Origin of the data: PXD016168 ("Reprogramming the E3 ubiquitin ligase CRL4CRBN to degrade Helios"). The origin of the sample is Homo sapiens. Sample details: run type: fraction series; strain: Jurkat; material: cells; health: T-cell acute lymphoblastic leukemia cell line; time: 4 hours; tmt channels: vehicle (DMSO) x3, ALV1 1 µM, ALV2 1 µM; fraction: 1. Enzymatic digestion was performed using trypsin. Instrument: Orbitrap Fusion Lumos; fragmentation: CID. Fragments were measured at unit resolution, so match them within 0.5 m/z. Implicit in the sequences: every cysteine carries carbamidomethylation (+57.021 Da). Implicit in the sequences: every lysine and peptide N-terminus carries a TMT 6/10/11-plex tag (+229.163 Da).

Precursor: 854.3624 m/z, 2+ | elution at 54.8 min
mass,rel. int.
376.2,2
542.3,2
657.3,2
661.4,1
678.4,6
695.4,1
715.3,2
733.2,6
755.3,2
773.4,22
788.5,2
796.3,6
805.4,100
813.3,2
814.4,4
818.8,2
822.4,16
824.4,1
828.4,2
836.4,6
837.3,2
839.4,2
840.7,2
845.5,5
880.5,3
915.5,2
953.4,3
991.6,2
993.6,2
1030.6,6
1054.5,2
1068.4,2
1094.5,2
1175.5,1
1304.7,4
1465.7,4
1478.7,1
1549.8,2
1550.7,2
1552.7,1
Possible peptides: {"GSVS(ph)DEEMM(ox)ELR": 0.30, "GSVS(ph)DEEM(ox)MELR": 0.30, "GS(ph)VSDEEMM(ox)ELR": 0.15}
Too few site-determining ions to place the modification firmly.
Fragment annotation, taking the likeliest candidate: 695.4 = y5; 953.4 = y7 +EE; 755.3 = b5; 678.4 = y5-NH3; 542.3 = b4-H3PO4; 657.3 = b5-H3PO4; 915.5 = b7-H3PO4; 805.4 = p-H3PO4²⁺; 845.5 = p-H2O²⁺